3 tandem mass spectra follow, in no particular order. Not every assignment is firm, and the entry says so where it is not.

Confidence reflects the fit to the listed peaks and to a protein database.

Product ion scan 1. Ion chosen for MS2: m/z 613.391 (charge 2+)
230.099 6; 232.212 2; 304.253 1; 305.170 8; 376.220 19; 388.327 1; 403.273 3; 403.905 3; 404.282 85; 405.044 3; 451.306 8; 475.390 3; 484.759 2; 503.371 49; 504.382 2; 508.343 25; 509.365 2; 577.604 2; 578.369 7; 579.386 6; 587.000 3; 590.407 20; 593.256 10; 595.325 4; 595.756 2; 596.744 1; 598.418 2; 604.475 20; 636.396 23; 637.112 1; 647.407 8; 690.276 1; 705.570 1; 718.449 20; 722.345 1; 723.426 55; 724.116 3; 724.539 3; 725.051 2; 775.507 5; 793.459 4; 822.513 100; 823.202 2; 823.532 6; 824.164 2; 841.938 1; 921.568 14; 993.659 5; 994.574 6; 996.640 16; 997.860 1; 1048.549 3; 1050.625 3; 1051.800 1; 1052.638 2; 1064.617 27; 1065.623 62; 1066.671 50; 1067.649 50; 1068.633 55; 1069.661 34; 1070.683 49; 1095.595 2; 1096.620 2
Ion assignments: 451.306 -> y1 +K(tmtpro), 508.343 -> y2 +G, 579.386 -> y3 +A, 636.396 -> y4 +G, 723.426 -> y5 +S, 822.513 -> y6 +V, 404.282 -> b1 +(tmtpro)-V, 503.371 -> b2 +V, 647.407 -> b4 +SG, 718.449 -> b5 +A, 504.382 -> b2 iso1
Likeliest peptide: (tmtpro)-VVSGAGK(tmtpro)
Estimated confidence: 99%
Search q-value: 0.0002
From protein: Amine oxidase (KY5_6313, A0A291QHY4)

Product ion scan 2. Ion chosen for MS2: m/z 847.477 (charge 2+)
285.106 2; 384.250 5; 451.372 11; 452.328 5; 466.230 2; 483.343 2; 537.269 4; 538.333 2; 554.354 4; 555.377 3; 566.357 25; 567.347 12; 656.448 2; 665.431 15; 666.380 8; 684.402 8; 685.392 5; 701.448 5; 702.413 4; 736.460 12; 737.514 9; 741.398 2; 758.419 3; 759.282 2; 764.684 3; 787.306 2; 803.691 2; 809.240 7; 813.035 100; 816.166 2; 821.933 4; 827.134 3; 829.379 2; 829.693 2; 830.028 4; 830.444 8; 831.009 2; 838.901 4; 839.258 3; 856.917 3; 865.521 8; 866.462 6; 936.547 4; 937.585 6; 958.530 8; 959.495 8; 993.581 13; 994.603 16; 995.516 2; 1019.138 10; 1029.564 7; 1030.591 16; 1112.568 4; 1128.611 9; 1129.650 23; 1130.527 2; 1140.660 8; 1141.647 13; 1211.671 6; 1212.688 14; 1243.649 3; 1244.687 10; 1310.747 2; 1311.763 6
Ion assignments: 566.357 -> y2 +DK(tmtpro), 865.521 -> y4 +LW, 936.547 -> y5 +A, 993.581 -> y6 +G, 758.419 -> b5, 1128.611 -> b8 +ALW, 1243.649 -> b9 +D, 1129.650 -> y8-H2O, 1244.687 -> y9-NH3, 741.398 -> b5-NH3
Likeliest peptide: (tmtpro)-QNGPGALWDK(tmtpro)
Estimated confidence: 75%
Lower-ranked matches: anything else 25%

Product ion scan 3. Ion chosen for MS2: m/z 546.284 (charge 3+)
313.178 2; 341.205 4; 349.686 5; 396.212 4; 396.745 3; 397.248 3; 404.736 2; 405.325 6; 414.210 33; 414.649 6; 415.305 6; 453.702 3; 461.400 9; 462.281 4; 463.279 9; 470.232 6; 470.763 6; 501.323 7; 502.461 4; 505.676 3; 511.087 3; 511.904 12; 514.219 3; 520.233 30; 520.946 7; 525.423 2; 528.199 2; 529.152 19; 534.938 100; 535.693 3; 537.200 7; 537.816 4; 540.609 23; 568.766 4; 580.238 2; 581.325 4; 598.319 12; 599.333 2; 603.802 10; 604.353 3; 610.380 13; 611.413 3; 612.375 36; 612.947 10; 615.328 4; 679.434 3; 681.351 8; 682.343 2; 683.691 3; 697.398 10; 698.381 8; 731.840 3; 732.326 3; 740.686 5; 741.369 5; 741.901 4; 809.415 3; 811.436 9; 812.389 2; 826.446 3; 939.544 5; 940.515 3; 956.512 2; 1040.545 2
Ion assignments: 698.381 -> y5, 349.686 -> y5²⁺, 414.210 -> y6²⁺ +E, 681.351 -> b9²⁺, 731.840 -> b10²⁺ +T, 396.212 -> y3-NH3, 809.415 -> y6-H2O, 603.802 -> b8-H2O²⁺, 540.609 -> p-NH3³⁺
Likeliest peptide: (tmtpro)-TPYSGEERHTR
Estimated confidence: 65%
Lower-ranked matches: anything else 35%

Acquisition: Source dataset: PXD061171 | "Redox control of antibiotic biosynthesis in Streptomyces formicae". organism=Streptomyces formicae. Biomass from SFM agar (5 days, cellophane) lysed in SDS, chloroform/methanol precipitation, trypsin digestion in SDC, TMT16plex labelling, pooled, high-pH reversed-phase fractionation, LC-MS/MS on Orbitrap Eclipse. Sample details: material: whole-cell biomass; medium: SFM agar; time: 5 days growth. Proteins were subjected to digestion with trypsin. The fragmentation method was CID, and the measurements were made on Orbitrap Eclipse.